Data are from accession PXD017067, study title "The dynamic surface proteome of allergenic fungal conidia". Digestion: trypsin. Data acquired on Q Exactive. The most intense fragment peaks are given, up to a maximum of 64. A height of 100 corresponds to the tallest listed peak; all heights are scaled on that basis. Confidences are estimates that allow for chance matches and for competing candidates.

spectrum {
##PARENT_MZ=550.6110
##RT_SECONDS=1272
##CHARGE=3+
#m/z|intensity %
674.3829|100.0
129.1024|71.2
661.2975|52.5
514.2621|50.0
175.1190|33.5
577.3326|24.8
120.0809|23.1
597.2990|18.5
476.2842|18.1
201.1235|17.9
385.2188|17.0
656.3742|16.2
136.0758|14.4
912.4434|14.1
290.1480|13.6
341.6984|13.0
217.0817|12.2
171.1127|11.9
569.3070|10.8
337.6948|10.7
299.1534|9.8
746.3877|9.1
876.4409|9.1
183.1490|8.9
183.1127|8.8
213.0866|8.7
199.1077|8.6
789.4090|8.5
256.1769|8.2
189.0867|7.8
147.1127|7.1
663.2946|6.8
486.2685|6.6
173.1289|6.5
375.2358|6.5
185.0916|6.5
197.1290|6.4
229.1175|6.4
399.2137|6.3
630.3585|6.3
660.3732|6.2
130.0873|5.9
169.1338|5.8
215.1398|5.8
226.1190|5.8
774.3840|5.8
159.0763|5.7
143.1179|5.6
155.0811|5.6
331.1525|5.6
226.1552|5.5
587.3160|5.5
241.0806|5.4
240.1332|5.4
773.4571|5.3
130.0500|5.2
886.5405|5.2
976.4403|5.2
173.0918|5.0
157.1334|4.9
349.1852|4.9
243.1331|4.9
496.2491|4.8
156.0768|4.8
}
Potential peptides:
#1 RVEEM(+15.99)ISDPTTSIR | almost certain
Mods: oxidation on M5; Elemental formula: C67H116N20O26S; Mass error: +1.3 ppm; Intensity explained: 64%; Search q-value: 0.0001; Specificity: one end was not made by the enzyme
Ion assignments: y1 at 175.1190, y3 at 375.2358, y4 at 476.2842, y5 at 577.3326, y6 at 674.3829, y6++ at 337.6948, y7 at 789.4090, y8 at 876.4409, b2 at 256.1769, b3 at 385.2188, b4 at 514.2621, b5 at 661.2975, b5++ at 331.1525, b6 at 774.3840, b8 at 976.4403, y6-H2O at 656.3742, b2-NH3++ at 120.0809, b4-H2O at 496.2491, b5-CH4SO at 597.2990, b8-CH4SO at 912.4434, a4 at 486.2685, a6 at 746.3877, int(PT-CO) at 171.1127, int(IS-CO) at 173.1289, int(IS-H2O) at 183.1127, int(DP-CO) at 185.0916, int(TS) at 189.0867, int(PT) at 199.1077, int(IS) at 201.1235, int(DP) at 213.0866, int(VE) at 229.1175